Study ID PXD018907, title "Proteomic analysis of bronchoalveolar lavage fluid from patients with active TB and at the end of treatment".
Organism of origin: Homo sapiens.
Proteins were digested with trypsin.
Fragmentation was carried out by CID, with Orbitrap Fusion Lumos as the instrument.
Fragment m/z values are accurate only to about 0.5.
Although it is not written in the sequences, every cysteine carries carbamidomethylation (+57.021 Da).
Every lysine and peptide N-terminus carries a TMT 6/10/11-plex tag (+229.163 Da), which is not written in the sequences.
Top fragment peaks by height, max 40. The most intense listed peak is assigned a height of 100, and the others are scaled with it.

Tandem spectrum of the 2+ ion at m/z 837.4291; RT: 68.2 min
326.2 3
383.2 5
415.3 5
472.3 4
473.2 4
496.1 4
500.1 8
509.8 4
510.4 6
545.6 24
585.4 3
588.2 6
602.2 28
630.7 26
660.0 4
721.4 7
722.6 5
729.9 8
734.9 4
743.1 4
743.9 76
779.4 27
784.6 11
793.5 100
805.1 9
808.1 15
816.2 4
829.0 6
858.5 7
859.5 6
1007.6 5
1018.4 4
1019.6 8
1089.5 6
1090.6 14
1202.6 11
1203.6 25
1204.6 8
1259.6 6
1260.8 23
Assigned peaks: 415.3 y4; 472.3 y5 +G; 585.4 y6 +L; 721.4 b5; 858.5 b6 +H; 1018.4 b7 +C; 509.8 b7^2; 1089.5 b8 +A; 1202.6 b9 +L; 1259.6 b10 +G
Best hit: GSVTFHCALGPEVA [almost certain]
Formula: C71[13C]4H117N18[15N]O22S; Calculated mass: 1672.8446 Da; Error: -0.6 ppm; Explained intensity: 11%; Bond coverage: 6 of 13; Species: Homo sapiens; Measured neutral mass: 1672.844 Da; Order not shown by the fragments: G1-F5, P11-A14